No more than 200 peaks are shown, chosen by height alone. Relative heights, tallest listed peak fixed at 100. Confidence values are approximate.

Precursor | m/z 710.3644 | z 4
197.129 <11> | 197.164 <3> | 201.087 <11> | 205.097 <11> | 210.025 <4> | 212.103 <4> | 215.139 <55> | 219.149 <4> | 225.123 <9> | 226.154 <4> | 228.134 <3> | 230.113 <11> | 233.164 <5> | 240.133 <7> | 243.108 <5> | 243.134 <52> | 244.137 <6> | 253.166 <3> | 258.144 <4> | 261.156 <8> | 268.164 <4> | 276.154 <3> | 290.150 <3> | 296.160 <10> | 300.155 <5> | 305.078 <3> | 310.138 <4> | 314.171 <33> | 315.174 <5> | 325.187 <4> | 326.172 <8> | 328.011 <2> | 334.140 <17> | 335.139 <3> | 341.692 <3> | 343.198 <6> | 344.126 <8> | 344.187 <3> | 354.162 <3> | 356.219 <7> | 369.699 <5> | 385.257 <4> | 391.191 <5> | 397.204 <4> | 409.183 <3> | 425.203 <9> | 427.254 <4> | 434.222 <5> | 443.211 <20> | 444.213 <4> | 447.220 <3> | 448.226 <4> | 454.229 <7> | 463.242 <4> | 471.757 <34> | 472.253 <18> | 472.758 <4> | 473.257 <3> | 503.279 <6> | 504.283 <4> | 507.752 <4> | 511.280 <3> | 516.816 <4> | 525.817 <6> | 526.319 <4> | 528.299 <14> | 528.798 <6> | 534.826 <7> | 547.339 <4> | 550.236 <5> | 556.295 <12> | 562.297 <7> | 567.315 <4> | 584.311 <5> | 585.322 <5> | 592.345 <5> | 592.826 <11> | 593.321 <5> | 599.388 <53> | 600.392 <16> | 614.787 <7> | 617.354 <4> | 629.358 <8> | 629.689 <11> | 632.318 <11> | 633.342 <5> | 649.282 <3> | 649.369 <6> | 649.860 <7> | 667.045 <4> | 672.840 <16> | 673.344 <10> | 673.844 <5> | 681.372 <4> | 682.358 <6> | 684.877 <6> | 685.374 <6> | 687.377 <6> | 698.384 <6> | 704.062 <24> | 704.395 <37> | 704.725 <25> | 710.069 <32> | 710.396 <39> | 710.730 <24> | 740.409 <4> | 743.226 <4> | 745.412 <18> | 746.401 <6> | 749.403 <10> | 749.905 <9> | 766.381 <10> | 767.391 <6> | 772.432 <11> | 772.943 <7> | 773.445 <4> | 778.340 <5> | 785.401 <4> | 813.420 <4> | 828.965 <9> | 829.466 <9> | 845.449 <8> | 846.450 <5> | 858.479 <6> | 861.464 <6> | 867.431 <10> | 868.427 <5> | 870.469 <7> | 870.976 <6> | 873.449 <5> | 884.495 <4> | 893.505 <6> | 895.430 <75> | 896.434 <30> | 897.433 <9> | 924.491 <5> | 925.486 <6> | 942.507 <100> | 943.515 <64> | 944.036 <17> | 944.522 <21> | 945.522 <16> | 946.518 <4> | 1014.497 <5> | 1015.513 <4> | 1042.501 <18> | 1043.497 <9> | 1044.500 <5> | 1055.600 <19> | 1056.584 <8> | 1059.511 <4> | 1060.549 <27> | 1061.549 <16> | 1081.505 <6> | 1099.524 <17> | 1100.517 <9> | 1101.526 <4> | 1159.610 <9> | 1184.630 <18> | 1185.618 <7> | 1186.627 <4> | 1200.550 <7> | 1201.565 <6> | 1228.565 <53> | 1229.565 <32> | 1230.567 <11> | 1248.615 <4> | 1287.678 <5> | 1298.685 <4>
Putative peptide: IREYFGEFGEIEAIELPMDPKLNK
Certainty: almost certain
Modified residues: none; Calculated mass: 2837.4310 Da; Error: -0.9 ppm; Matched intensity: 50%; Bond coverage: 15 of 23; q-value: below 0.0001; From protein: Heterogeneous nuclear ribonucleoprotein A/B (HNRNPAB, Q99729); Location: 170-193; Taxon: Homo sapiens; Precursor neutral mass: 2837.428 Da; Order not shown by the fragments: I1-Y4, F5-G6, M18-D19, P20-L22, N23-K24
Assigned peaks: int. EA (201.087), int. FG (205.097), int. PK (226.154), int. LN (228.134), b2-NH3 (253.166), y2 (261.156), int. IEA-H2O (296.160), int. GEI (300.155), int. IEA (314.171), int. IEA M+1 (315.174), int. FGE (334.140), int. PMD (344.126), int. IEL (356.219), int. IEAI (427.254), int. EIEA (443.211), int. EIEA M+1 (444.213), int. FGEI (447.220), b7++ (448.226), y8-NH3++ (463.242), y8++ (471.757), y9++ (528.299), y9++ M+1 (528.798), b4 (562.297), y10-NH3++ (584.311), y10++ (592.826), y5 (599.388), y5 M+1 (600.392), b10++ (614.787), y11++ (649.369), int. PMDPKL (682.358), y12++ (684.877), y12++ M+1 (685.374), y13-H2O++ (740.409), y13++ (749.403), y13++ M+1 (749.905), b6 (766.381), b6 M+1 (767.391), y7 (845.449), y7 M+1 (846.450), y15-H2O++ (861.464), a7 (867.431), a7 M+1 (868.427), y15++ (870.469), y15++ M+1 (870.976), b7 (895.430), b7 M+1 (896.434), b7 M+2 (897.433), y8-H2O (924.491), y8-NH3 (925.486), y8 (942.507), y8 M+1 (943.515), y8 M+2 (944.522), b8 (1042.501), b8 M+1 (1043.497), b8 M+2 (1044.500), y9 (1055.600), b9-H2O (1081.505), b9 (1099.524), y10 (1184.630), b10 (1228.565), b10 M+1 (1229.565), b10 M+2 (1230.567)
Apparently also in the isolation window: ELTQIKQKVDSLLENLEK [z=3] - b2 (243.134), y2 (276.154), y4 (503.279), b5 (585.322), y6 (745.412), y8 (945.522), y9 (1060.549)

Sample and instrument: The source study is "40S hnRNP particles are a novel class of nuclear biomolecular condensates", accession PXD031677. Material from Homo sapiens was analysed. Cleaved with trypsin.